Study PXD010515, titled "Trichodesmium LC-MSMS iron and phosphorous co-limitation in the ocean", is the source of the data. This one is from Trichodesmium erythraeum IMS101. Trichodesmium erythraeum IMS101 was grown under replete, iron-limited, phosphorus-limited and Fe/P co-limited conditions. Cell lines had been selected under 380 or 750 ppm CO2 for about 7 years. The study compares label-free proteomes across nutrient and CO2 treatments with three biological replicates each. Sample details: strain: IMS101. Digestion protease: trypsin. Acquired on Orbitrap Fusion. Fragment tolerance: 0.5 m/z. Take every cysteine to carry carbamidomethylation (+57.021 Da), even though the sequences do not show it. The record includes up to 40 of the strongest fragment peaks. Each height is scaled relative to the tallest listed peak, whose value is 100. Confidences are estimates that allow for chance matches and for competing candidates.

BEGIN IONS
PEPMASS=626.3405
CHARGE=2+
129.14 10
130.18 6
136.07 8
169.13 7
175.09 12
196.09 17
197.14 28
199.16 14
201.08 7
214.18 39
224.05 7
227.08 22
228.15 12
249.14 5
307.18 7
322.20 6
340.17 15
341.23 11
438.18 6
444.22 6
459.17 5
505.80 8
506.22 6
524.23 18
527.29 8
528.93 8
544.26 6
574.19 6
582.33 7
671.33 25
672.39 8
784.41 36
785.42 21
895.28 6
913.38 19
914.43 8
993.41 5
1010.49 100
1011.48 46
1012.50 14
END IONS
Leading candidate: QLPELFTTFR
Certainty: almost certain
Could also be: none found
Theoretical neutral mass: 1250.6659 Da; Error: +0.4 ppm; Share of listed intensity explained: 59%; Bonds covered: 6 of 9; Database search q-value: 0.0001; Protein match: Cryptochrome DASH (Tery_4538, Q10W56); Location: 150-159; Precursor neutral mass: 1250.666 Da; Order taken from the database: Q1-L2, T7-F9
Peak labels: 175.09 (y1) | 524.23 (y4) | 671.33 (y5) | 784.41 (y6) | 913.38 (y7) | 1010.49 (y8) | 505.80 (y8^2) | 506.22 (y4-18) | 993.41 (y8-17) | 224.05 (b2-18) | 214.18 (a2) | 672.39 (y5+i) | 785.42 (y6+i) | 914.43 (y7+i) | 1011.48 (y8+i)